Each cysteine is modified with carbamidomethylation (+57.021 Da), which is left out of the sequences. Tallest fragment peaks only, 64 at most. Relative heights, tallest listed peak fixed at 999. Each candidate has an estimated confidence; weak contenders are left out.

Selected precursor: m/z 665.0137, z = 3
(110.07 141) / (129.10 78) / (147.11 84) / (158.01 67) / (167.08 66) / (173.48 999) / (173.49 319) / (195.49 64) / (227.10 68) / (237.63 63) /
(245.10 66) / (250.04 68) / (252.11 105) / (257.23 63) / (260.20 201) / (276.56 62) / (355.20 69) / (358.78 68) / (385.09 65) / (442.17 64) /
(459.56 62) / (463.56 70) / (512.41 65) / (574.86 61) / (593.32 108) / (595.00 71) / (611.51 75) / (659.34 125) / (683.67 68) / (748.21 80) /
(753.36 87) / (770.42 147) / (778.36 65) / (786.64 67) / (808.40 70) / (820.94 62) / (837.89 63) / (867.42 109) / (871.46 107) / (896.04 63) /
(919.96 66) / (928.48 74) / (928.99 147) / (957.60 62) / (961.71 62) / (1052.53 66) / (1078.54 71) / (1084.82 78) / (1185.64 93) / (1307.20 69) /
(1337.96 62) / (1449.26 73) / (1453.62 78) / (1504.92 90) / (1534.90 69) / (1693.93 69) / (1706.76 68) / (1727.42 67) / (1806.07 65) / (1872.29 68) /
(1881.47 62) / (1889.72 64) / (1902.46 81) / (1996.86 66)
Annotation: 147.11 -> y1 | 260.20 -> y2 | 1185.64 -> y10 | 593.32 -> y10²⁺ | 770.42 -> y13²⁺ | 820.94 -> y14²⁺ | 871.46 -> y15²⁺ | 928.48 -> y16²⁺ | 252.11 -> b2 | 808.40 -> b7 | 753.36 -> b13²⁺ | 867.42 -> b15²⁺ | 129.10 -> y1-H2O | 919.96 -> y16-NH3²⁺ | 659.34 -> precursor-NH3³⁺ | 355.20 -> internal PEK | 110.07 -> H immonium | 928.99 -> y16²⁺ 13C
Match: HNTTPEKPEEQTIIDLK
Match confidence: 99%
Runners-up: none found
Molecular formula: C86H141N23O31
Calculated monoisotopic mass: 1992.0164 Da
Precursor mass error: +1.4 ppm
Matched intensity: 30%
Bonds covered: 8 of 16
Precursor neutral mass: 1992.019 Da
Order not shown by the fragments: P5-K7, P8-I13, I14-D15

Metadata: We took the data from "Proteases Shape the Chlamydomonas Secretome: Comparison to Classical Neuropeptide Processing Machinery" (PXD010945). Organism of origin: Chlamydomonas reinhardtii. The sample: material: soluble secretome of mating gametes; extract: SDS-PAGE gel slice, tryptic digest. Digestion: trypsin. Note that the data were acquired on Orbitrap Fusion with HCD fragmentation.